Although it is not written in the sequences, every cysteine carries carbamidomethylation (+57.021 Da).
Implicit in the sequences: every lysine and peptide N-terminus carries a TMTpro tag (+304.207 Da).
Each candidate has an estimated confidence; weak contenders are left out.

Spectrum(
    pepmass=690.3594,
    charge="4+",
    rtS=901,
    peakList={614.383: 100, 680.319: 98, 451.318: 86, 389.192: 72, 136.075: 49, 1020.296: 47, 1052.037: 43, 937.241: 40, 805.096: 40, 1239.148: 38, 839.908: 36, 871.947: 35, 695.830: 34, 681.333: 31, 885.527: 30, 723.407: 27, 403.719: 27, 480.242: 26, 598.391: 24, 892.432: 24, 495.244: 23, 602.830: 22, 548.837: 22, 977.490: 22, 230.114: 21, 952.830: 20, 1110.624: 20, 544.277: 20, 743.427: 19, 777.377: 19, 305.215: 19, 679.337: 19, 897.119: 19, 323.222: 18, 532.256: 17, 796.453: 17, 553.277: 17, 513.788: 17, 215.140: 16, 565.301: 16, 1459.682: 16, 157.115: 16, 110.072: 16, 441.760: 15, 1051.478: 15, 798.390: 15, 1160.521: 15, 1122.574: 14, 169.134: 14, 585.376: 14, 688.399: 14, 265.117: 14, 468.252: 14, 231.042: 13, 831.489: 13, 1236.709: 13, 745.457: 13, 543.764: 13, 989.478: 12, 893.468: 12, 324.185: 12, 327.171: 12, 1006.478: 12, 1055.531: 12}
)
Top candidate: EMDPVTQLYTMTSTLEYK
Confidence: very likely, 90%
Alternatives: nothing close
PTMs: only the fixed ones
Molecular formula: C110[13C]14H198N22[15N]4O39S2
Precursor error: -0.6 ppm
Species: Homo sapiens
Residues the ladder does not order: E1-M2, V5-T6, Q7-L15
Fragment annotation: [(451.32, "y1+"), (614.38, "y2+"), (743.43, "y3+"), (565.30, "b2+"), (680.32, "b3+"), (777.38, "b4+"), (977.49, "b6+"), (513.79, "y6-H2O++"), (136.08, "immonium Y"), (305.22, "intact tag")]

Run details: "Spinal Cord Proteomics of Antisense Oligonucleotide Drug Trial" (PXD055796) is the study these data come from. The specimen is from Homo sapiens. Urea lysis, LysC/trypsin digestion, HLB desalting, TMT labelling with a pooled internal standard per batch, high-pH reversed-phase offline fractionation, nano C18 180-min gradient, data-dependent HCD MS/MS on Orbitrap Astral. Sample conditions: run type: fraction series; material: spinal cord tissue; extract: high-pH reversed-phase peptide fraction; fraction: 05. Cleavage enzyme: trypsin. Measured on Orbitrap Astral (HCD).